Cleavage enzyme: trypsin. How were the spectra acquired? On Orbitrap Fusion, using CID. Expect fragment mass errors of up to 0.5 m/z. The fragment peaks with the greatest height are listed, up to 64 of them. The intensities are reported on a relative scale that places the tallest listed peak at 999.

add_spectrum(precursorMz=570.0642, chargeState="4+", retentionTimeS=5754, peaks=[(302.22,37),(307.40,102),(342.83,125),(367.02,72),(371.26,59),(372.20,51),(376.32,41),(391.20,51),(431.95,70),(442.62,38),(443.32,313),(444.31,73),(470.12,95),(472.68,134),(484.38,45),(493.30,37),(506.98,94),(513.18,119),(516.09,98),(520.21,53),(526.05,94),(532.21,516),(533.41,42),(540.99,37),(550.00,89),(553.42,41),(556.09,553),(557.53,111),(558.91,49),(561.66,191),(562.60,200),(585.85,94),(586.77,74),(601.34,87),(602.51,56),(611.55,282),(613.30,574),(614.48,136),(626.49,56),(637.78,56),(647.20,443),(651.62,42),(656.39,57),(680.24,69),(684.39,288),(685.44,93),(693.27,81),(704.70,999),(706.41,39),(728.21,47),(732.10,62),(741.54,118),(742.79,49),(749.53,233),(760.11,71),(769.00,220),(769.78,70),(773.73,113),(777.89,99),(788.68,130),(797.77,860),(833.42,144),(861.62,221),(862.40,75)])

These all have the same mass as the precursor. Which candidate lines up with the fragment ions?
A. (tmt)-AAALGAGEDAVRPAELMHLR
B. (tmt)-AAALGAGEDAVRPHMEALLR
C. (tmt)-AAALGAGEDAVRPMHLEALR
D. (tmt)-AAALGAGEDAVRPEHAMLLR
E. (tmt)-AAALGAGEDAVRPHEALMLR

B ((tmt)-AAALGAGEDAVRPHMEALLR). Matched b and y ions stand at 19 for A, 27 for B, 20 for C, 23 for D and 25 for E.

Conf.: 99%
Marked peaks: 443.32 = b3, 444.31 = b3 isotope, 470.12 = y12(3+), 513.18 = y13(3+), 532.21 = y14(3+), 556.09 = y15(3+) or b4, 601.34 = y5, 611.55 = y10(2+), 613.30 = b5, 614.48 = b5 isotope, 647.20 = y11(2+), 684.39 = b6, 685.44 = b6 isotope, 704.70 = y12(2+) or b13(2+), 741.54 = b7, 769.00 = y13(2+), 773.73 = b14(2+), 797.77 = y14(2+), 833.42 = y15(2+), 861.62 = y16(2+)